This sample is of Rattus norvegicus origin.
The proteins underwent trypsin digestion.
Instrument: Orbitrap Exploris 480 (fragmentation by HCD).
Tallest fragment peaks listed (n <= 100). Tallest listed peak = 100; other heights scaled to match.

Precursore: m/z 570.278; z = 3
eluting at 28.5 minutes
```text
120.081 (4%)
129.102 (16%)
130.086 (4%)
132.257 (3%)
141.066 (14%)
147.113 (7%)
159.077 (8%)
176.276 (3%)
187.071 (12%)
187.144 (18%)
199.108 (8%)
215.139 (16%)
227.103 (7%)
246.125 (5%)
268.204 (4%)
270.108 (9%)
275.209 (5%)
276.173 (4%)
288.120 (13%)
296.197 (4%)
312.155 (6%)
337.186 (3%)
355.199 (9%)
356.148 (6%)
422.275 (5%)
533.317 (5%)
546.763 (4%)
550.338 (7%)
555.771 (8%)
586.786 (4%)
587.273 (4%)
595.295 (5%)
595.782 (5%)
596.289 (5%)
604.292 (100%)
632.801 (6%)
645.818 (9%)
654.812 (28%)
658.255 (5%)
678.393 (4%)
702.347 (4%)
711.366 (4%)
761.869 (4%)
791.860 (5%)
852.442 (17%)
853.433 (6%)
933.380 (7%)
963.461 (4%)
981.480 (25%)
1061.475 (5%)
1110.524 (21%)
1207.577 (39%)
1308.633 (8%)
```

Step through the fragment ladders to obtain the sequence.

Since the precursor at m/z 570.278 has charge 3+, its neutral mass is 1707.812 Da.

Starting from water plus a proton (19.018), the y series reads from the C-terminus:
y1 147.113: +128.095 = K
y2 275.209: +128.096 = K
y3 422.275: +147.066 = F
y4 550.338: +128.063 = Q
y5 678.393: +128.055 = Q
y? 852.442: +174.049 = perhaps S + S
y? 981.480: +129.038 = E
y? 1110.524: +129.044 = E
y? 1207.577: +97.053 = P
y? 1308.633: +101.056 = T
Interval from the last y ion to the full peptide (MH+): 400.19 = an unassigned stretch

b ions: N-terminus first, starting mass one proton (1.007):
b? 187.071: +186.064 = perhaps W, or A + D, or E + G (order unknown)
b? 288.120: +101.049 = T

Between the cleavages of b 288.120 and y 1308.633, by the precursor mass: 113.07 = L/I

Sequence with mass gaps: [gap 186.064]TLTPEE[gap 174.049]QQFKK. L stands for leucine or isoleucine, which have the same mass.

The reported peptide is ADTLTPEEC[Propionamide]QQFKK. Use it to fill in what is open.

186.064 = AD (calculated 186.064)
174.049 = C[Propionamide] (calculated 174.046)
Whole peptide: calculated 1707.814 Da, measured 1707.812.

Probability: 90%
Identified fragments:
120.081 immonium F
129.102 y1-H2O+
130.086 y1-NH3+
147.113 y1+
159.077 a2+
187.071 b2+
187.144 internal TL-CO
199.108 internal TP
215.139 internal TL
227.103 internal PE
270.108 b3-H2O+
275.209 y2+
276.173 internal FK
288.120 b3+
422.275 y3+
533.317 y4-NH3+
546.763 y8-H2O++
550.338 y4+
555.771 y8++
595.295 y9-H2O++
595.782 y9-NH3++
596.289 y9-NH3++ iso1
604.292 y9++
645.818 y10-H2O++
654.812 y10++
678.393 y5+
702.347 y11-H2O++
711.366 y11++
761.869 y12++
852.442 y6+
963.461 y7-H2O+
981.480 y7+
1110.524 y8+
1207.577 y9+
1308.633 y10+